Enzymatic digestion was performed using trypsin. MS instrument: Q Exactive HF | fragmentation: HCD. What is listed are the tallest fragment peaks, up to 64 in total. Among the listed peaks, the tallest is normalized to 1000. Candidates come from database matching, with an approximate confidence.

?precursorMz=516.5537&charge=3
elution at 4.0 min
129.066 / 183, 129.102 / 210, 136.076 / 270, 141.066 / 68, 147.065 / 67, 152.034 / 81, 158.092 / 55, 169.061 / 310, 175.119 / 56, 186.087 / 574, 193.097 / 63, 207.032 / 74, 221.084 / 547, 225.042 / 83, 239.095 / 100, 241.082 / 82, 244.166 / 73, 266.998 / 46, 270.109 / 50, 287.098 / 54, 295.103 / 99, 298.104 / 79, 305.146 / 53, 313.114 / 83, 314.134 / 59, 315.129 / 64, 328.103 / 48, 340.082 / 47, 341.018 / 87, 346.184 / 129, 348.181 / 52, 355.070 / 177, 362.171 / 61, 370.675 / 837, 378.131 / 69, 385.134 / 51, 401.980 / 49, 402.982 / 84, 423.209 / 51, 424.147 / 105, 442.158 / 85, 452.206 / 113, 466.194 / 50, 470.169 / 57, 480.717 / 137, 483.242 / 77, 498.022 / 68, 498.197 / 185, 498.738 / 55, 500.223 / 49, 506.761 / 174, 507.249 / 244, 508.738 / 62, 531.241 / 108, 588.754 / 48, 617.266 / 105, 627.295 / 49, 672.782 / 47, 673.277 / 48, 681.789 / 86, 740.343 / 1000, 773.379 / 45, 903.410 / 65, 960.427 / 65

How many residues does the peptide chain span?
Peptide length = 15 residues.

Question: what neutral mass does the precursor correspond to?
1546.639 Da, where the mass equals 3 times (m/z − 1.00728).

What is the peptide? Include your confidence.
GQEGDTGYP(+15.99)GSHGNR
Certainty: 0.90

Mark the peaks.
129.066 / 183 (n/a), 129.102 / 210 (n/a), 136.076 / 270 (Imm-Y), 141.066 / 68 (n/a), 147.065 / 67 (n/a), 152.034 / 81 (n/a), 158.092 / 55 (a(2)), 169.061 / 310 (b(2)-NH3), 175.119 / 56 (y(1)), 186.087 / 574 (b(2)), 193.097 / 63 (n/a), 207.032 / 74 (n/a), 221.084 / 547 (n/a), 225.042 / 83 (n/a), 239.095 / 100 (n/a), 241.082 / 82 (n/a), 244.166 / 73 (n/a), 266.998 / 46 (n/a), 270.109 / 50 (n/a), 287.098 / 54 (n/a), 295.103 / 99 (n/a), 298.104 / 79 (b(3)-NH3), 305.146 / 53 (y(6)-H2O²⁺), 313.114 / 83 (n/a), 314.134 / 59 (n/a), 315.129 / 64 (b(3)), 328.103 / 48 (n/a), 340.082 / 47 (n/a), 341.018 / 87 (n/a), 346.184 / 129 (y(3)), 348.181 / 52 (n/a), 355.070 / 177 (n/a), 362.171 / 61 (n/a), 370.675 / 837 (y(7)²⁺), 378.131 / 69 (n/a), 385.134 / 51 (n/a), 401.980 / 49 (n/a), 402.982 / 84 (n/a), 423.209 / 51 (n/a), 424.147 / 105 (n/a), 442.158 / 85 (n/a), 452.206 / 113 (y(8)²⁺), 466.194 / 50 (n/a), 470.169 / 57 (n/a), 480.717 / 137 (y(9)²⁺), 483.242 / 77 (y(4)), 498.022 / 68 (n/a), 498.197 / 185 (n/a), 498.738 / 55 (n/a), 500.223 / 49 (n/a), 506.761 / 174 (n/a), 507.249 / 244 (n/a), 508.738 / 62 (n/a), 531.241 / 108 (y(10)²⁺), 588.754 / 48 (y(11)²⁺), 617.266 / 105 (y(12)²⁺), 627.295 / 49 (y(6)), 672.782 / 47 (y(13)-H2O²⁺), 673.277 / 48 (y(13)-NH3²⁺), 681.789 / 86 (y(13)²⁺), 740.343 / 1000 (y(7)), 773.379 / 45 (n/a), 903.410 / 65 (y(8)), 960.427 / 65 (y(9))

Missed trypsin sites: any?
No missed cleavages.

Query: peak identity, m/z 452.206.
At m/z 452.206 the ion is y(8)²⁺, which denotes the last 8 residues (YPGSHGNR), charge 2+.

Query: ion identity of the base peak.
That's y(7) at m/z 740.343, in other words the last 7 residues (PGSHGNR), charge 1+.

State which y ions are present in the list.
y1, y3, y4, y6, y7, y8, y9, y10, y11, y12 and y13.